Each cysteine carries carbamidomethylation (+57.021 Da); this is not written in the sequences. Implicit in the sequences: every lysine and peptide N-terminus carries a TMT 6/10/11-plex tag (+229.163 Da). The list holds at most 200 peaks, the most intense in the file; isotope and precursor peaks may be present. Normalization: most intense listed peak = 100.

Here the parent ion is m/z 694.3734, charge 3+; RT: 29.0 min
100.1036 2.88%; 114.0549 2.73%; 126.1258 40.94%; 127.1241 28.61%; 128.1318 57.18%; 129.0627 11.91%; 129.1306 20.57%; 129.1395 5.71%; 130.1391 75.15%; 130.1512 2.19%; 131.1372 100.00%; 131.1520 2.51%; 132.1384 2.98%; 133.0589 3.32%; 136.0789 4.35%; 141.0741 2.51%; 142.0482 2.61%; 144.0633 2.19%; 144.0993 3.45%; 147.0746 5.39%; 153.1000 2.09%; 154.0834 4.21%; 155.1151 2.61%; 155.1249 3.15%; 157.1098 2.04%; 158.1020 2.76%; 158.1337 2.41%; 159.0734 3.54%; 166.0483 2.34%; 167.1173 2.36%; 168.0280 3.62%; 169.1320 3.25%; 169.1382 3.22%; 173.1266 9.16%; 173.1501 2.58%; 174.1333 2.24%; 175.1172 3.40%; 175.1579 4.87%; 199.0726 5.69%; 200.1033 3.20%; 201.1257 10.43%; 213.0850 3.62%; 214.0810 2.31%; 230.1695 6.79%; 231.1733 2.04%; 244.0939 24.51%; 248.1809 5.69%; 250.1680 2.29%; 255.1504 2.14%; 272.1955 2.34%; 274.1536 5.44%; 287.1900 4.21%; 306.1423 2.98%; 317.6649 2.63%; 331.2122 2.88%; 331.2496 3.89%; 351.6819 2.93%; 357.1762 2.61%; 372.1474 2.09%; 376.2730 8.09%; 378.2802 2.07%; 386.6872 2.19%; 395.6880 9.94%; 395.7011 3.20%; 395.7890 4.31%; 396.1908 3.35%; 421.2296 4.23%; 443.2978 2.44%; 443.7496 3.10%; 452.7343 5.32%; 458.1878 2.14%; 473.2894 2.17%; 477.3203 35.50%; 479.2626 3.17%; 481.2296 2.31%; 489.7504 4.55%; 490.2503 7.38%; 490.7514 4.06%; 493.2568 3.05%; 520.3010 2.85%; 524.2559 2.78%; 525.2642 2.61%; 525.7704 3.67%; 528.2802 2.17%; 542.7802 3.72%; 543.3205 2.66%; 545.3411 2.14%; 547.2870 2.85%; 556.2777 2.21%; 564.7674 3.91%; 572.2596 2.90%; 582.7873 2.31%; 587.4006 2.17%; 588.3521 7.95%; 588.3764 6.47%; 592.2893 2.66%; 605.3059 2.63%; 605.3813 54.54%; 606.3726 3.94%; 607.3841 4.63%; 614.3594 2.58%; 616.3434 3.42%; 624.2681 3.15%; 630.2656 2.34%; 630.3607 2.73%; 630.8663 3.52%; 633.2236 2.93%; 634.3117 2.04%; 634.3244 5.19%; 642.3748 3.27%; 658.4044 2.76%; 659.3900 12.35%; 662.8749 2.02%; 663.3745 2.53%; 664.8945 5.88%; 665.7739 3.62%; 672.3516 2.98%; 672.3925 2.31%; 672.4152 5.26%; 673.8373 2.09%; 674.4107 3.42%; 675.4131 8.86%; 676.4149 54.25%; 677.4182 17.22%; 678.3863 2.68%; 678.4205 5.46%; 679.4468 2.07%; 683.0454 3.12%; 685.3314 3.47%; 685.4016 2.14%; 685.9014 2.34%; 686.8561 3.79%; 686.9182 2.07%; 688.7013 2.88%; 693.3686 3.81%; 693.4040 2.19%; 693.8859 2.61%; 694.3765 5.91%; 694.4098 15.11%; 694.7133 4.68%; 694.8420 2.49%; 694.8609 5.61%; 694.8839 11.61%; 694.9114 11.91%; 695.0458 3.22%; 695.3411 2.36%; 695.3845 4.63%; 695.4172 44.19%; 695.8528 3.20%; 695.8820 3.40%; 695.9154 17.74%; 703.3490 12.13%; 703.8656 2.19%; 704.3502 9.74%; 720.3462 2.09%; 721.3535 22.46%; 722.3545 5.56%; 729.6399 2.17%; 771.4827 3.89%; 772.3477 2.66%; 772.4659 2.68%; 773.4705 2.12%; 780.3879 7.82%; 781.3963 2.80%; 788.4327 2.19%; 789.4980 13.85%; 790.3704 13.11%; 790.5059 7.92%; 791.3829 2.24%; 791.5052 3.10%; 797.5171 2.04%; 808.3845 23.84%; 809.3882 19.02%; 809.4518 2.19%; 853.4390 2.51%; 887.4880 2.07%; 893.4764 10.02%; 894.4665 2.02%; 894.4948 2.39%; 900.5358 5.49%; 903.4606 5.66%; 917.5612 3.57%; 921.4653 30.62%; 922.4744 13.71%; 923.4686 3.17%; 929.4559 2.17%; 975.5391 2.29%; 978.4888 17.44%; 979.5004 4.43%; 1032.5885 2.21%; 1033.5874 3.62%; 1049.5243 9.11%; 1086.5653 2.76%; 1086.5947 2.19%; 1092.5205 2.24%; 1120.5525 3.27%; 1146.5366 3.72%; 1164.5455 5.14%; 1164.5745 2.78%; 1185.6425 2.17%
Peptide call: TSESSSLGADQLAQTK
Certainty: 0.99
Calculated mass: 2080.1054 Da
Precursor error: -3.4 ppm
Intensity explained: 58%
Bond coverage: 14 of 15
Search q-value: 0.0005
Source protein: Golgi SNAP receptor complex member 1-2 (HaLaN_18005, A0A699ZQZ5)
Location: 71-86
Labelled peaks: 126.13 tag reporter | 127.12 tag reporter | 128.13 tag reporter | 129.13 tag reporter | 129.14 tag reporter | 130.14 tag reporter | 131.14 tag reporter | 131.15 tag reporter | 200.10 internal-AQ | 230.17 intact tag | 231.17 intact tag M+1 | 331.21 b1 | 357.18 internal-DQL | 372.15 internal-GADQ | 376.27 y1 | 477.32 y2 | 547.29 b3 | 588.35 y3-NH3 | 605.38 y3 | 634.32 b4 | 658.40 y4-H2O | 659.39 y4-NH3 | 676.41 y4 | 677.42 y4 M+1 | 678.42 y4 M+2 | 688.70 precursor-NH3^3 | 703.35 b5-H2O | 704.35 b5-H2O M+1 | 721.35 b5 | 722.35 b5 M+1 | 771.48 y5-H2O | 772.47 y5-NH3 | 773.47 y5-NH3 M+1 | 780.39 a6 | 781.40 a6 M+1 | 789.50 y5 | 790.37 b6-H2O | 790.51 y5 M+1 | 791.51 y5 M+2 | 808.38 b6 | 809.39 b6 M+1 | 893.48 a7 | 900.54 y6-NH3 | 903.46 b7-H2O | 917.56 y6 | 921.47 b7 | 922.47 b7 M+1 | 978.49 b8 | 979.50 b8 M+1 | 1032.59 y7 | 1049.52 b9 | 1086.59 y8-NH3 | 1146.54 b10-H2O | 1164.55 b10

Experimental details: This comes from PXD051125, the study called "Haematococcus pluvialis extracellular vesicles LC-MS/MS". Sample conditions: organism: Haematococcus pluvialis; material: extracellular vesicles from culture medium; treatment: high light (350 µmol/m2/s) and sodium acetate (45 mM) stress; extract: exosome protein extraction kit, tryptic peptides; method: TMT labelling, HPLC fractionation, LC-MS/MS. For digestion, trypsin was used.